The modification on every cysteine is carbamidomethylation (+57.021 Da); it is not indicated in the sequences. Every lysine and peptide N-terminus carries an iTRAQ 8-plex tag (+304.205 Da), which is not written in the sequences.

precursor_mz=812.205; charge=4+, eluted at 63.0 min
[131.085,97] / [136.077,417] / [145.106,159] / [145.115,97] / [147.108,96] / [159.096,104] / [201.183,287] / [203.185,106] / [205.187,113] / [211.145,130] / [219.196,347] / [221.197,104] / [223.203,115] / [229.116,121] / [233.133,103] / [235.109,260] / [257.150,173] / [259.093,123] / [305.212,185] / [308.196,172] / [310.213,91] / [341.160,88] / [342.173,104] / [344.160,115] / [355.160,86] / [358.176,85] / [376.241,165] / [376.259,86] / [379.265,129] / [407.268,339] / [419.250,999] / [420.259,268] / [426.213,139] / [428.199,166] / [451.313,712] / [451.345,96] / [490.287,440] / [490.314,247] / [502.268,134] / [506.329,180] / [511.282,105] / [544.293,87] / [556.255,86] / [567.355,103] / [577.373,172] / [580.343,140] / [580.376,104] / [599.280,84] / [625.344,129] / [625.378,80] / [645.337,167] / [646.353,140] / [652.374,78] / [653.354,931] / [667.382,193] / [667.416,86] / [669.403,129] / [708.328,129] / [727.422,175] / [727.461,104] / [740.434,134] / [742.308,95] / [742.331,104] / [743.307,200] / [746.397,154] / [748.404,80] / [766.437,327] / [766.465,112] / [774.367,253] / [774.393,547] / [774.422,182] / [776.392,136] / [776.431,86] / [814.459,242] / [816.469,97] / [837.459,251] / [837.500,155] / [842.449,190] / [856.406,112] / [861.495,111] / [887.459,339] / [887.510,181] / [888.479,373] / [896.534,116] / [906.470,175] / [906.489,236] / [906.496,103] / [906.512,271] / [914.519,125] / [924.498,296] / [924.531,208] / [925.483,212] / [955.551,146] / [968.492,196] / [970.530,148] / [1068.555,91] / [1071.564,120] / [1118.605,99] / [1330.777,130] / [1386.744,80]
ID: ANYLASPPLVVAYALAGTVDIDFEK
Reliability: 0.90
Competing matches: nothing close
Molecular formula: C137[13C]14H237N33[15N]2O43; Monoisotopic mass: 3244.7845 Da; Intensity explained: 27%; Cleavages seen: 12 of 24; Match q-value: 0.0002; Residues the ladder does not order: L9-V10, V11-D20, F23-E24
Ion assignments:
451.313  y(1)
727.422  y(3)
842.449  y(4)
955.551  y(5)
376.241  b(1)
490.287  b(2)
653.354  b(3)
766.437  b(4)
837.459  b(5)
924.498  b(6)
1118.605  b(8)
1330.777  b(10)
906.496  b(6)-H2O
625.344  a(3)
308.196  internal-PPL
506.329  internal-PPLVV
136.077  imm Y
305.212  whole tag

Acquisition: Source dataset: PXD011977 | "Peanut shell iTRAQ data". The sample is from Arachis hypogaea. Sample conditions: run type: fraction series; material: shell; extract: high-pH reversed-phase peptide fraction; itraq channels: mixed treatment conditions. The proteins were cleaved with trypsin. Instrument of acquisition: TripleTOF 5600.